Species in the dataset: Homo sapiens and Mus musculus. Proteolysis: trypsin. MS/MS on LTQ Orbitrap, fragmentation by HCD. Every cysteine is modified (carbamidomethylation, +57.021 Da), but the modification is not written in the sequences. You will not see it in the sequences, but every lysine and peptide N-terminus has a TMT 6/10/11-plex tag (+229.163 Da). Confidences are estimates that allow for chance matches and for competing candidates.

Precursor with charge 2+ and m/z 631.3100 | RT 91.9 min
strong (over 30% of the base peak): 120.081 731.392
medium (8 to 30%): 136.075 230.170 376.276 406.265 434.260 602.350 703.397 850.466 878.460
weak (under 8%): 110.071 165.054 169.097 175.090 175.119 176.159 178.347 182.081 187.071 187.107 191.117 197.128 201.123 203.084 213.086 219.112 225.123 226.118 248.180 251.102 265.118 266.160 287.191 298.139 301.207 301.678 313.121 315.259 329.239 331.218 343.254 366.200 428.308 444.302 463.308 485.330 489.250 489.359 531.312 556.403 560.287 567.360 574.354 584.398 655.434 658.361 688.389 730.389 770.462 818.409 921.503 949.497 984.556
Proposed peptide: GFPAEFAMY, probability 99%
Calculated mass: 1260.6052 Da | Bonds covered: 8 of 8 | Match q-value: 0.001 | Observed mass: 1260.605 Da | Order taken from the database: none
Peak assignments:
182.081	y1
313.121	y2
287.191	b1
434.260	b2
531.312	b3
602.350	b4
731.392	b5
878.460	b6
949.497	b7
406.265	a2
574.354	a4
703.397	a5
850.466	a6
921.503	a7
169.097	internal-PA
175.090	internal-AM-CO
191.117	internal-FA-CO
203.084	internal-AM
219.112	internal-FA
298.139	internal-PAE
120.081	imm F
136.075	imm Y
230.170	whole tag